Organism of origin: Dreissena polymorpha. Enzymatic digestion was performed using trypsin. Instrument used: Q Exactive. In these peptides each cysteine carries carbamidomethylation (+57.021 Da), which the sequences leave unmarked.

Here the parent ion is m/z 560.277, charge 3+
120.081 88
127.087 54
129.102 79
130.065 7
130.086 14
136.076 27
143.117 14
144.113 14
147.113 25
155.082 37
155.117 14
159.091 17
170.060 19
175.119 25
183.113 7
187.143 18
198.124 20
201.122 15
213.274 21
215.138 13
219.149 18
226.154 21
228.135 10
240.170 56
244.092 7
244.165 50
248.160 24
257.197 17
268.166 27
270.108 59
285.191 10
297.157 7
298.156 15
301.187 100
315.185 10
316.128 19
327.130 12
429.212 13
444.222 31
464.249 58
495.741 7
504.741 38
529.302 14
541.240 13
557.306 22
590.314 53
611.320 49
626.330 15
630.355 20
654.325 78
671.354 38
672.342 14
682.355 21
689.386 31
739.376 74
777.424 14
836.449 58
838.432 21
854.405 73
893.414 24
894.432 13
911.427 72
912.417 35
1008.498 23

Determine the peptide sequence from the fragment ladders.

Precursor: m/z 560.277; charge: 3+; neutral mass: 1677.809 Da.

The y-ion series, read from the C-terminus, with a start of 19.018 (water plus a proton):
y1 147.113: +128.095 = K
y2 244.165: +97.052 = P
y3 301.187: +57.022 = G
y4 464.249: +163.062 = Y
y5 611.320: +147.071 = F
y6 682.355: +71.035 = A
y7 739.376: +57.021 = G
y8 854.405: +115.029 = D
y9 911.427: +57.022 = G
Difference between MH+ and the last y ion: 767.39 = a stretch that the mass alone does not identify

Series: b; read from: N-terminus; start: a proton (1.007):
b2 315.185: +314.178 = possibly K + W
b3 444.222: +129.037 = E
b4 557.306: +113.084 = L/I
b5 671.354: +114.048 = N

The complement of y 911.427 lies 97.04 from b 671.354: P

Result: (314.178 Da)ELNPGDGAFYGPK, incomplete where a mass is shown. Leu and Ile weigh the same, so both are written L.

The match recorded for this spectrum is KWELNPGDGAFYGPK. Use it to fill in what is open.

The gap of 314.178 is KW, calculated 314.174.
Peptide mass: 1677.815 Da (calculated).

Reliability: 0.99
Annotated peaks: F immonium (120.081), PG-28 internal (127.087), y1-18 (129.102), y1-17 (130.086), Y immonium (136.076), y1 (147.113), PG internal (155.082), W immonium (159.091), y2-18 (226.154), LN internal (228.135), DGA internal (244.092), y2 (244.165), PGD internal (270.108), b2-17 (298.156), y3 (301.187), b2 (315.185), WE internal (316.128), PGDG internal (327.130), WEL internal (429.212), b3 (444.222), y4 (464.249), y10-18^2 (495.741), y10^2 (504.741), b4 (557.306), y5 (611.320), b5-17 (654.325), b5 (671.354), y6 (682.355), y7 (739.376), y8 (854.405), y9-18 (893.414), y9 (911.427)